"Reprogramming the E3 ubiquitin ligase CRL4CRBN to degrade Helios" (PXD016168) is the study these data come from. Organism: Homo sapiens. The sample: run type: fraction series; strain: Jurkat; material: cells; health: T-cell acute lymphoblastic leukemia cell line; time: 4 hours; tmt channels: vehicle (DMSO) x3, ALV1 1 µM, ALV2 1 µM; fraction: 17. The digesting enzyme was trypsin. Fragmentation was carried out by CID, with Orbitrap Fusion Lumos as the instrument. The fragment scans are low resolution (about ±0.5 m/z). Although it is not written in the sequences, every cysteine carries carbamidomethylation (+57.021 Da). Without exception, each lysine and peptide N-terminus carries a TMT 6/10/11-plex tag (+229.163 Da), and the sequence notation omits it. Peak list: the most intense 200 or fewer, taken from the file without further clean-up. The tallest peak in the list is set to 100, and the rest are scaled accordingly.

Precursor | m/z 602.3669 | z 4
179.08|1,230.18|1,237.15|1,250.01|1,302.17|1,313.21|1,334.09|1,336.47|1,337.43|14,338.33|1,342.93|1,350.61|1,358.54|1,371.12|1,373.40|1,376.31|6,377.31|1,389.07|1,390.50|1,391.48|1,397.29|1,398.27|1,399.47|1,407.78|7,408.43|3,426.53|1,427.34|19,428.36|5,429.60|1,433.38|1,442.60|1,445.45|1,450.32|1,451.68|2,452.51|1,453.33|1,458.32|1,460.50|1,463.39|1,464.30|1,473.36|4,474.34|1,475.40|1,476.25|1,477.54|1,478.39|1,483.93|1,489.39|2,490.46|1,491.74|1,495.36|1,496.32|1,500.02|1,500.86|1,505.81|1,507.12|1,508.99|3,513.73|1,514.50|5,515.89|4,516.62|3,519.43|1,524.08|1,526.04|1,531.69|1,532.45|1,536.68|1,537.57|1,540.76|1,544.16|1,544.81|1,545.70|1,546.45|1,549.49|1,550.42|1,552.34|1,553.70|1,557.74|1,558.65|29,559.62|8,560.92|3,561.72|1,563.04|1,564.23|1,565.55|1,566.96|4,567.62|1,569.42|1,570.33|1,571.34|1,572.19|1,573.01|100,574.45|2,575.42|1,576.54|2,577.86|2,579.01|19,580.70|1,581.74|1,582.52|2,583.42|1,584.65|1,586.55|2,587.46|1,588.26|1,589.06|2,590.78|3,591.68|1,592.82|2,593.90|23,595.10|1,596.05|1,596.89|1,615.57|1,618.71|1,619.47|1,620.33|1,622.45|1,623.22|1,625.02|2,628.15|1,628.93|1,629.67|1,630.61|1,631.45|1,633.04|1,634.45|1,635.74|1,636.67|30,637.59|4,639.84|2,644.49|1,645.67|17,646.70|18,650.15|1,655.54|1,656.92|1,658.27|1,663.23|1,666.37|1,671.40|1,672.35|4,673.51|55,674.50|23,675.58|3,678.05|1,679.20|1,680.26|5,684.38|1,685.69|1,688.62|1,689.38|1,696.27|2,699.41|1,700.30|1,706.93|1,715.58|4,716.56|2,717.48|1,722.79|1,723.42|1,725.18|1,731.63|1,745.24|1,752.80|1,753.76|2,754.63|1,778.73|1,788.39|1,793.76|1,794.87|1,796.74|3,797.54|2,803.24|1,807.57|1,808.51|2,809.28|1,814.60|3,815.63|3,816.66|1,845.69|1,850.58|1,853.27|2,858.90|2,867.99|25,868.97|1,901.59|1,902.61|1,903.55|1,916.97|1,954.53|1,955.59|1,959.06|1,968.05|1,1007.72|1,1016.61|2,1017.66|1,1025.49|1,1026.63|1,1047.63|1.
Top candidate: TSILAVSDVSSSKPSIK
Probability correct: 0.99
PTMs: only the fixed ones | Elemental formula: C98[13C]12H191N22[15N]3O33 | Precursor mass error: +1.5 ppm | Explained intensity: 41% | Protein: Zinc finger protein 638 (ZNF638, Q14966) | Location: 1379-1395 | Order not fixed by the main ion series: T1-A5, S15-I16
What each peak is: {"337.43": "y4++", "376.31": "y1", "377.31": "y1 M+1", "508.99": "b8++", "515.89": "y5++", "558.65": "b9++", "576.54": "y3", "636.67": "b11-H2O++", "645.67": "b11++", "646.70": "y8++", "673.51": "y4", "674.50": "y4 M+1", "715.58": "b5", "716.56": "b5 M+1", "753.76": "y10++", "814.60": "b6", "867.99": "b13++", "1016.61": "b8", "1017.66": "b8 M+1"}